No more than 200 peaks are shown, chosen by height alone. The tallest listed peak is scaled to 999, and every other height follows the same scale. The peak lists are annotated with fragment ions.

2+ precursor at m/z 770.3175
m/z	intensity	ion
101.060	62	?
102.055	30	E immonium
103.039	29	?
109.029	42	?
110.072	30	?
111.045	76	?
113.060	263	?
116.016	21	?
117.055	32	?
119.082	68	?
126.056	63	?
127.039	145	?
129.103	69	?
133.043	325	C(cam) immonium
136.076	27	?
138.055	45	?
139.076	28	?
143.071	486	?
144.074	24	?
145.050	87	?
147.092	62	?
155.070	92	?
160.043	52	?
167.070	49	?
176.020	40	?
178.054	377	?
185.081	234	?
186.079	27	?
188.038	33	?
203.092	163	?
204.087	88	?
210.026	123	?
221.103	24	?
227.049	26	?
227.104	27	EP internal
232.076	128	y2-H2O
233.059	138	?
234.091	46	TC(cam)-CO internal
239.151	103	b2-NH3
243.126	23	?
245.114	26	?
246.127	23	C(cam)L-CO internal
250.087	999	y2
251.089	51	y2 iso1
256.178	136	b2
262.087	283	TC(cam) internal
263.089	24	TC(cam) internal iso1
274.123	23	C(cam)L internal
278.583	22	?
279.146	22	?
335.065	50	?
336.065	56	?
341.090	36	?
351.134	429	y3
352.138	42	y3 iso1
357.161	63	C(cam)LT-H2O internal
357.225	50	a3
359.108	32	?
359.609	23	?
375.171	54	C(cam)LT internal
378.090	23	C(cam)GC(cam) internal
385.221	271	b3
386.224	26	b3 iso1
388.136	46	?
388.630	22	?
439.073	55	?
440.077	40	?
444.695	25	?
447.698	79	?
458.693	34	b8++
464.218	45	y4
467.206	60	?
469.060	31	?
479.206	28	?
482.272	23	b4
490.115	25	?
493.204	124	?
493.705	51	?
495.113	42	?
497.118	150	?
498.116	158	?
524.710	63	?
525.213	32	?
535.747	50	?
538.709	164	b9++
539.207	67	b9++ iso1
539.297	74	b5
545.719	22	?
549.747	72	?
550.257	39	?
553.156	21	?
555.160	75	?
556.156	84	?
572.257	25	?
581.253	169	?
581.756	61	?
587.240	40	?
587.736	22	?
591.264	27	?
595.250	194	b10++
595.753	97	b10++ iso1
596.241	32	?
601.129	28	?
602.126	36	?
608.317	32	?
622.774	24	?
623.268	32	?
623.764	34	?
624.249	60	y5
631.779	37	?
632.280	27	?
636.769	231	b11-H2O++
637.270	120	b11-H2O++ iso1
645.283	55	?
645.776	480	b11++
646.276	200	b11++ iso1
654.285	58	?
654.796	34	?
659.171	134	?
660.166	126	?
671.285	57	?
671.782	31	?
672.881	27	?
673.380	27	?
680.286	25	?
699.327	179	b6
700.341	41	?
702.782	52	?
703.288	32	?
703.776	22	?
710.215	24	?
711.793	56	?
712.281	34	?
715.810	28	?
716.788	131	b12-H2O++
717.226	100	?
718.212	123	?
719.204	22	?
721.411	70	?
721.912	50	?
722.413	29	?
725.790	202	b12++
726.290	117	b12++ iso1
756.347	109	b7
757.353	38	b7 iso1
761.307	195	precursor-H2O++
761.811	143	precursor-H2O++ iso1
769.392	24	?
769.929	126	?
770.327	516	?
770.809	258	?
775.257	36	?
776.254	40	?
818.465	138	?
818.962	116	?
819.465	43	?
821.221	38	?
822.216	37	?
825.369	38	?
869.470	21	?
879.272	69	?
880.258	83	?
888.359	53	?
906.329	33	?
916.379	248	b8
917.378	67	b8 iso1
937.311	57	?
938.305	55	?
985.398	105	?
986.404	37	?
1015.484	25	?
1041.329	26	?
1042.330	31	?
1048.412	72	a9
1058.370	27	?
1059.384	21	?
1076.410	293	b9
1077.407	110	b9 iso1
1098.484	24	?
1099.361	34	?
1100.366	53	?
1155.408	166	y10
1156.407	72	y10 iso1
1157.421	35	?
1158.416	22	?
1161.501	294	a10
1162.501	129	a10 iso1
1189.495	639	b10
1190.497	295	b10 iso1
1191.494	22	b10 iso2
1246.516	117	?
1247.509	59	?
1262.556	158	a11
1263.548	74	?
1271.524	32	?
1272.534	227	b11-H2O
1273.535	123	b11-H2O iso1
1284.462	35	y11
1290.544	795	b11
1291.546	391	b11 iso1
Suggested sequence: VREPGC(cam)GC(cam)C(cam)LTC(cam)A (confident, 99%)
Modifications: carbamidomethylation on C6, carbamidomethylation on C8, carbamidomethylation on C9 and carbamidomethylation on C12
Elemental formula: C58H98N20O21S4
Mass error: +6.9 ppm
Bond coverage: 11 of 12
Taxon: Homo sapiens
Stretches of unproven order: V1-R2

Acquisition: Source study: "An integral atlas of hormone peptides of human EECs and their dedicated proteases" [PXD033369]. Derived from Homo sapiens. Human ileum-derived organoids with doxycycline-inducible NEUROG3 were differentiated into enteroendocrine cells to study prohormone processing. CRISPR-Cas9 knockouts of hormone-processing proteases (PCSK1, PCSK2, PCSK1/PCSK2, CPE, CPB1 and others) were compared with parental and wild-type sibling clones by peptidomics of intracellular lysates and stimulated secretomes, in technical triplicates. Conditions of this sample: genotype: wild type. Enzyme: none (no digestion step). Tandem mass spectra were obtained on Orbitrap Exploris 480.